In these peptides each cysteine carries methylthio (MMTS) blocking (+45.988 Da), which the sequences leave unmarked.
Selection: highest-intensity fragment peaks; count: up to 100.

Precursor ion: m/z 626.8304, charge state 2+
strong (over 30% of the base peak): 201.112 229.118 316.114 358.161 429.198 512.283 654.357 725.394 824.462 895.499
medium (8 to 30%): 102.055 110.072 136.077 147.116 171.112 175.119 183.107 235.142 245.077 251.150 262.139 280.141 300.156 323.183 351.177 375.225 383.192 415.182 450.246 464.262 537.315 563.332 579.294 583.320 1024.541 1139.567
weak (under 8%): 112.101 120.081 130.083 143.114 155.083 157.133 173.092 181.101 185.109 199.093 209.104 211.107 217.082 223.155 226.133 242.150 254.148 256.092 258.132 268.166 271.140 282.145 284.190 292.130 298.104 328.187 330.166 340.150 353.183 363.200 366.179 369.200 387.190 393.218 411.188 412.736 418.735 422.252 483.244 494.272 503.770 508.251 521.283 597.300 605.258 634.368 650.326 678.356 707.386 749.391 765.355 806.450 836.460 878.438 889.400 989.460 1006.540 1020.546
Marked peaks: 262.139 y2 +DK | 375.225 y3 +L | 512.283 y4 +H | 583.320 y5 +A | 654.357 y6 +A | 725.394 y7 +A | 363.200 y7++ | 824.462 y8 +V | 412.736 y8++ | 895.499 y9 +A | 1024.541 y10 +E | 1139.567 y11 +D | 229.118 b2 +LD | 358.161 b3 +E | 429.198 b4 +A | 878.438 b9 | 494.272 y4-H2O | 707.386 y7-H2O | 806.450 y8-H2O | 1006.540 y10-H2O | 503.770 y10-H2O++ | 211.107 b2-H2O | 340.150 b3-H2O | 411.188 b4-H2O | 330.166 a3 | 171.112 internal AV | 209.104 internal AH | 217.082 internal DE-CO | 223.155 internal HL-CO | 242.150 internal AVA | 245.077 internal DE | 251.150 internal HL | 280.141 internal AAH | 282.145 internal EAV-H2O | 298.104 internal DEA-H2O | 300.156 internal EAV | 316.114 internal DEA | 351.177 internal AAAH | 366.179 internal HLD | 415.182 internal DEAV | 102.055 imm E | 110.072 imm H
Ranked matches: {"LDEAVAAAHLDK": "99%"}
Elemental formula: C54H89N15O19 | Calculated mass: 1251.6459 Da | Mass error: +0.3 ppm | Explained intensity: 68% | Cleavages seen: 10 of 11 | Protein match: adenosylhomocysteinase (AHCY, A0A8V0ZZJ0) | Location: 378-389 | Taxon: Gallus gallus | Observed mass: 1251.646 Da

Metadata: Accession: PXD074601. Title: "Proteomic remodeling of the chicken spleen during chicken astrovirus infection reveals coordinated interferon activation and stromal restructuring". This sample is of Gallus gallus origin. The sample: strain: specific-pathogen-free White Leghorn; material: spleen; time: 4 days post-infection. Digested with trypsin. The instrument in this experiment was Q Exactive.